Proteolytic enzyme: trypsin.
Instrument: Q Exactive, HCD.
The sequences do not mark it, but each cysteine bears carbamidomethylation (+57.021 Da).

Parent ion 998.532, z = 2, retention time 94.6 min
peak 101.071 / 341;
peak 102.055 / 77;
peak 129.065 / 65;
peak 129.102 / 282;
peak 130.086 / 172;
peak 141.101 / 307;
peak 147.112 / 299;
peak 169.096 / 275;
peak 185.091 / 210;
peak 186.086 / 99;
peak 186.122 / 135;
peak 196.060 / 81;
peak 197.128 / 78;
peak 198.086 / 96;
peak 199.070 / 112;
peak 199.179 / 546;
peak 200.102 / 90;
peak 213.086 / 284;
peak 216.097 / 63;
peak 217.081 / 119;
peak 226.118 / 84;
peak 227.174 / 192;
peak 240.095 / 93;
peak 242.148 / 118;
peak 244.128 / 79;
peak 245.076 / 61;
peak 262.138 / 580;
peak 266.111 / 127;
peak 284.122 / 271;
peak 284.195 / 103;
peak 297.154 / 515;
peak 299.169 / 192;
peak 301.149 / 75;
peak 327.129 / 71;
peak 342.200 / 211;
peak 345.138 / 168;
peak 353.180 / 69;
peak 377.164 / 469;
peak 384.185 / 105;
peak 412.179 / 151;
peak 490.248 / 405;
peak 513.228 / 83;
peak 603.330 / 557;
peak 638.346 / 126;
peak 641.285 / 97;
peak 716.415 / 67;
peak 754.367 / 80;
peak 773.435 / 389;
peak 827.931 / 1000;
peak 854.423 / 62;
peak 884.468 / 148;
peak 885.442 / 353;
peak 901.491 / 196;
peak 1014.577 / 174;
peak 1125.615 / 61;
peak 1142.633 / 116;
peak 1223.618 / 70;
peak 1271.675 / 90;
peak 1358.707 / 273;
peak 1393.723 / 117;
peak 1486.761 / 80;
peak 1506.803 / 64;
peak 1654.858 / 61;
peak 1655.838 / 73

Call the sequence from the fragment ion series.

The neutral mass of the precursor (m/z 998.532, 2+) is 1995.049 Da.

y ladder, starting at 19.018 for water plus a proton, read from the C-terminus:
y1 147.112: +128.094 = K
y2 262.138: +115.026 = D
y3 377.164: +115.026 = D
y4 490.248: +113.084 = L/I
y5 603.330: +113.082 = L/I
y6 716.415: +113.085 = L/I
y7 773.435: +57.020 = G
y8 901.491: +128.056 = Q
y9 1014.577: +113.086 = L/I
y10 1142.633: +128.056 = Q
y11 1271.675: +129.042 = E
y12 1358.707: +87.032 = S
y13 1486.761: +128.054 = Q
y15 1654.858: +168.097 = a mass that would fit A + P
Subtracting the last y ion from MH+: 341.20 = a gap, not read here

b series from the N-terminal end, starting value H+ (1.007):
b2 227.174: +226.167 = perhaps L/I + L/I
b3 342.200: +115.026 = D
b 638.346: +296.146 = a gap, not read here
b 854.423: +216.077 = a mass that would fit D + T, or E + S
b 1223.618: +369.195 = a gap, not read here
b 1393.723: +170.105 = a mass that would fit A + V, or G + L/I
b 1506.803: +113.080 = L/I

Together the steps give <226.167>D<168.097>QSEQLQGLLLDDK, with each open stretch written as its mass. Mass does not tell L from I, so L stands for either.

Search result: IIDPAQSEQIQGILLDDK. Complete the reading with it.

Gap 226.167 -> II (226.168)
Gap 168.097 -> PA (168.090)
Peptide mass: 1995.052 Da (calculated).

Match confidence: 99%
Interpreted peaks: immonium Q = 101.071; immonium E = 102.055; y1-H2O = 129.102; y1-NH3 = 130.086; internal-PA-CO = 141.101; y1 = 147.112; internal-PA = 169.096; internal-DP-CO = 185.091; internal-QG = 186.086; internal-QS-H2O = 198.086; internal-SE-H2O = 199.070; a2 = 199.179; internal-AQ = 200.102; internal-DP = 213.086; internal-QS = 216.097; internal-SE = 217.081; b2 = 227.174; internal-QI = 242.148; y2-H2O = 244.128; y2 = 262.138; internal-DPA = 284.122; internal-GIL = 284.195; internal-PAQ = 297.154; internal-IQG = 299.169; internal-QSE-H2O = 327.129; b3 = 342.200; internal-QSE = 345.138; y3 = 377.164; internal-PAQS = 384.185; internal-DPAQ = 412.179; y4 = 490.248; internal-PAQSE = 513.228; y5 = 603.330; b6 = 638.346; internal-PAQSEQ = 641.285; y6 = 716.415; y7 = 773.435; y15++ = 827.931; b8 = 854.423; y8-NH3 = 884.468; y16++ = 885.442; y8 = 901.491; y9 = 1014.577; y10-NH3 = 1125.615; y10 = 1142.633; b11 = 1223.618; y11 = 1271.675; y12 = 1358.707; b13 = 1393.723; y13 = 1486.761; b14 = 1506.803; y15 = 1654.858